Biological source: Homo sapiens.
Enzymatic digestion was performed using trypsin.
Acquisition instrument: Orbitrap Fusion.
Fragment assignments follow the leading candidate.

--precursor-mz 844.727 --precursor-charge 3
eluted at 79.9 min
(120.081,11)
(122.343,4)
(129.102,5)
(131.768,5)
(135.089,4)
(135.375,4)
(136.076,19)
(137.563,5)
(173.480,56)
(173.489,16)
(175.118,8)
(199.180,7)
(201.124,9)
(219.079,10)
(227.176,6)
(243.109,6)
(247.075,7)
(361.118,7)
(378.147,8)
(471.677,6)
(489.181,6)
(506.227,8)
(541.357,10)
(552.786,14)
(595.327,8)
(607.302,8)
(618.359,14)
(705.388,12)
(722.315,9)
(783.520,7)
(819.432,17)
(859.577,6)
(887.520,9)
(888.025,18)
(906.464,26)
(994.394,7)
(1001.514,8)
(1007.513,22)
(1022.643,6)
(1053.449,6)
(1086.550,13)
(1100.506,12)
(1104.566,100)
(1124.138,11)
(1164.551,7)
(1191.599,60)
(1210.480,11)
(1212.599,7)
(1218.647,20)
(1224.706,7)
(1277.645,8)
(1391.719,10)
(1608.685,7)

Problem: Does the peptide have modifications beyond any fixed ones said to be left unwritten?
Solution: None to report.

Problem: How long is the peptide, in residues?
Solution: Peptide length = 24 residues.

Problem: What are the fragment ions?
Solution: 175.12 y1, 618.36 y6, 705.39 y7, 819.43 y8, 906.46 y9, 1007.51 y10, 1104.57 y11, 552.79 y11(2+), 1191.60 y12, 1391.72 y14, 247.08 b2, 361.12 b3, 489.18 b4, 994.39 b9, 1210.48 b11-18, 219.08 a2, 201.12 int SI, 243.11 int NQ, 506.23 int PSSSF, 120.08 imm(F)

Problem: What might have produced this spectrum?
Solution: DMNQPSSSFFSISPTSNSSATIAR, probability 0.99